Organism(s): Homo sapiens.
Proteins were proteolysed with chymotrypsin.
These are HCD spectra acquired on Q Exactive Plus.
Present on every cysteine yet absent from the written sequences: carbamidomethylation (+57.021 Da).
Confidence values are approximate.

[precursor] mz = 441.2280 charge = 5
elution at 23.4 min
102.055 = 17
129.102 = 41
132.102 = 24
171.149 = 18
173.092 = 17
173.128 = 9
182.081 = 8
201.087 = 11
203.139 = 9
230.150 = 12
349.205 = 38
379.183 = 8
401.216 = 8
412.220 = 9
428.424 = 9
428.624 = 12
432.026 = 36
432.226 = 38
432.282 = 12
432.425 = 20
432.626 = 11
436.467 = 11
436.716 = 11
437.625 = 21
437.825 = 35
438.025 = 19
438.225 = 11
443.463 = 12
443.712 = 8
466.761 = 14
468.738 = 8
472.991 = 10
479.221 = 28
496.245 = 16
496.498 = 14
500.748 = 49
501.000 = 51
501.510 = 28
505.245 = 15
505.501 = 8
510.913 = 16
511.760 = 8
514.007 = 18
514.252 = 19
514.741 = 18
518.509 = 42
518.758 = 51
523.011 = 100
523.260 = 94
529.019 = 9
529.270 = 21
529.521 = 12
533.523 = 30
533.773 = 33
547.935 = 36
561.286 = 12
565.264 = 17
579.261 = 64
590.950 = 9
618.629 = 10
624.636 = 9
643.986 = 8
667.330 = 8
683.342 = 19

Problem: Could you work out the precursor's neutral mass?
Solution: Using (m/z − 1.00728) × 5, the mass is 2201.104 Da.

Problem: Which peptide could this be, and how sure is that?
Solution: AEERDRAEAEAREKETKAL - 99%

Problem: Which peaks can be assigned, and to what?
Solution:
E immonium	102.055
y1	132.102
a2	173.092
b2	201.087
y2	203.139
y9+++	349.205
b6++	379.183
y4	432.282
precursor-H2O^5	437.625
precursor-NH3^5	437.825
precursor-NH3^5 isotope	438.025
precursor-NH3^5 2nd isotope	438.225
b8++	479.221
b9++	514.741
b14+++	547.935
b10++	579.261
b15+++	590.950
b16+++	624.636
b17+++	667.330

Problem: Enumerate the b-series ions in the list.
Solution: b2, b6, b8, b9, b10, b14, b15, b16 and b17.